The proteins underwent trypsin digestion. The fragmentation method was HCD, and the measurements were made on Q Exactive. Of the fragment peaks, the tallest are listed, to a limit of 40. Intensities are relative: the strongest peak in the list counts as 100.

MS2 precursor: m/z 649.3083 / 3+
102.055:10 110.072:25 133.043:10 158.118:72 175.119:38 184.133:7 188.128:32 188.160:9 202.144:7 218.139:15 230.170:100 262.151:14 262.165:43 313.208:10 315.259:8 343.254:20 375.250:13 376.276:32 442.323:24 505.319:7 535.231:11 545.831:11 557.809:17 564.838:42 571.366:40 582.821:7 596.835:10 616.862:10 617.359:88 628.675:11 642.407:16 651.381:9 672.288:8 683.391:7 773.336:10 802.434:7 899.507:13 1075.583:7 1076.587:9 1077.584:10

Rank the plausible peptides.
1. [+229.1629]-LVEAC[+57.0215]NEQTHNMDR [confident, 99%]

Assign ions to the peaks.
ion	m/z
imm(E)	102.055
imm(H)	110.072
imm(C(cam))	133.043
y1	175.119
cleaved tag	230.170
a1	315.259
b1	343.254
b2	442.323
y4	535.231
b3	571.366
b4	642.407
y5	672.288
y6	773.336
b5	802.434

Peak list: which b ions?
b1, b2, b3, b4 and b5.

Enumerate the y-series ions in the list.
y1, y4, y5 and y6.